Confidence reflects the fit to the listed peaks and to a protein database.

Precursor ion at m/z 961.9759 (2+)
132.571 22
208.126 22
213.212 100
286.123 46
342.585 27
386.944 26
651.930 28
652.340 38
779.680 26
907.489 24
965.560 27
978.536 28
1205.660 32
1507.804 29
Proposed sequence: PMGMTAENLAAK(+56.03)YNISR
Certainty: uncertain, 40%
Other possibilities: none in contention
Fragment assignments: 286.123: b3 | 652.340: y5 | 978.536: y8 | 1205.660: y10

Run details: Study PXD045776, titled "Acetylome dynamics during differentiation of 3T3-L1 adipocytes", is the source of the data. Species sampled: Mus musculus. Conditions of this sample: strain: 3T3-L1; material: differentiating adipocyte cells; extract: acetyl-lysine peptide immunoaffinity enrichment. For digestion, trypsin was used. The instrument was Q Exactive HF.